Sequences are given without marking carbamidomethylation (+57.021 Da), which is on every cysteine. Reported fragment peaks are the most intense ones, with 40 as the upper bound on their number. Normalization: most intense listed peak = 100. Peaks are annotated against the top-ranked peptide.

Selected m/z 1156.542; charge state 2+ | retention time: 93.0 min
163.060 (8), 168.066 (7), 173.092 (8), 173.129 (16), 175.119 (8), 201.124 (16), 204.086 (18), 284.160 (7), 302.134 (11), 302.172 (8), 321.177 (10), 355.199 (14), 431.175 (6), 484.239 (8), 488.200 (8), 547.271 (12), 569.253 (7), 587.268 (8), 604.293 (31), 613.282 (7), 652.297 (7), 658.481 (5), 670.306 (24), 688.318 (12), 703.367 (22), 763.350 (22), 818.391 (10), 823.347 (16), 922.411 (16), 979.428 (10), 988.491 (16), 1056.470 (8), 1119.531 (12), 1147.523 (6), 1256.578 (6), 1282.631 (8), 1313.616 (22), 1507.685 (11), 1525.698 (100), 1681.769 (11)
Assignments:
321.18 y(3)
547.27 y(5)
604.29 y(6)
703.37 y(7)
818.39 y(8)
988.49 y(10)
1119.53 y(11)
1256.58 y(12)
1313.62 y(13)
1525.70 y(15)
763.35 y(15)²⁺
1681.77 y(17)
201.12 b(2)
302.17 b(3)
688.32 b(7)
1056.47 b(11)
587.27 y(6)-NH3
1507.69 y(15)-H2O
284.16 b(3)-H2O
355.20 b(4)-H2O
484.24 b(5)-H2O
613.28 b(6)-H2O
670.31 b(7)-H2O
173.13 a(2)
1147.52 precursor-H2O²⁺
173.09 internal TA
302.13 internal TAE
431.18 internal TAEE
Proposed peptides:
- TVTAEEGVPDGHMGLDVGPESSK (0.99)
Mods: none
Elemental formula: C96H154N26O38S
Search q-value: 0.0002
Protein: Probable phosphoglycerate kinase (pgk-1, P91427)
Location: 299-321
Neutral mass: 2311.069 Da

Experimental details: Species listed for the study: Caenorhabditis elegans and Homo sapiens. Protease used: trypsin. Instrument: Q Exactive HF; fragmentation: HCD.